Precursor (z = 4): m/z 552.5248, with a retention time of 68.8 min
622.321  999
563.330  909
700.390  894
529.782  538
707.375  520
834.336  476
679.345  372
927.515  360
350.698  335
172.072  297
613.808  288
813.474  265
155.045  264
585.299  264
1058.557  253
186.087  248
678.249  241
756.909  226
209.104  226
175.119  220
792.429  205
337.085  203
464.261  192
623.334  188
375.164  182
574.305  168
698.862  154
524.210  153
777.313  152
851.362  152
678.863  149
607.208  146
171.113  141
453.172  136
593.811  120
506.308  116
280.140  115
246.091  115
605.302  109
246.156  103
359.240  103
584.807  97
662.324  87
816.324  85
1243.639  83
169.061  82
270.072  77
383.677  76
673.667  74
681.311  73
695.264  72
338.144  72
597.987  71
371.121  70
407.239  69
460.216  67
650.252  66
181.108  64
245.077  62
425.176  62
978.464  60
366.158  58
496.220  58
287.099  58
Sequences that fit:
1. GNDEAHAVGLGQMNLHGFLAR	firm
Modifications: none
Molecular formula: C94H147N31O29S
Theoretical neutral mass: 2206.0702 Da
Precursor error: -0.0 ppm
Share of listed intensity explained: 85%
Backbone bonds with an ion: 19 of 20
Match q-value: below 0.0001
Source protein: Ribonucleoside-diphosphate reductase (Pden_4377, A1BA97)
Residues: 456-476
Taxon: Paracoccus denitrificans
Measured neutral mass: 2206.070 Da
Order taken from the database: G1-N2
Fragment annotation:
622.321  999 y11++
563.330  909 y5
700.390  894 y6
529.782  538 y9++
707.375  520 y13++
834.336  476 b9-NH3
679.345  372 y19+++
927.515  360 y8
350.698  335 y6++
172.072  297 b2
613.808  288 y11-NH3++
813.474  265 y7
155.045  264 b2-NH3
585.299  264 y10-NH3++
1058.557  253 y9
186.087  248 internal-GQ
678.249  241 b7-NH3
756.909  226 y14++
209.104  226 internal-AH
175.119  220 y1
792.429  205 y15++
337.085  203 n/a
464.261  192 y8++
623.334  188 n/a
375.164  182 n/a
574.305  168 y16+++
698.862  154 y13-NH3++
524.210  153 n/a
777.313  152 b8-NH3
851.362  152 b9
678.863  149 y12++
607.208  146 b6-NH3
171.113  141 internal-AV
453.172  136 internal-DEAH
593.811  120 y10++
506.308  116 y4
280.140  115 internal-AHA
246.091  115 internal-MN
605.302  109 n/a
246.156  103 y2
359.240  103 y3
584.807  97 n/a
662.324  87 n/a
816.324  85 n/a
1243.639  83 y11
169.061  82 n/a
270.072  77 b3-NH3
383.677  76 n/a
673.667  74 n/a
681.311  73 n/a
695.264  72 n/a
338.144  72 internal-EAH
597.987  71 y17+++
371.121  70 n/a
407.239  69 y7++
460.216  67 n/a
650.252  66 n/a
181.108  64 internal-AH-CO
245.077  62 internal-DE
425.176  62 n/a
978.464  60 n/a
366.158  58 n/a
496.220  58 n/a
287.099  58 b3

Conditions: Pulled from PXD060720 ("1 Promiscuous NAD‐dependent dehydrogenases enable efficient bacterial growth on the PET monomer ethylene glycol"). The sample under study is from Paracoccus denitrificans SD1. Recorded for this sample: material: cells. Digest: trypsin. Spectra were recorded on Orbitrap Exploris 480 using HCD fragmentation.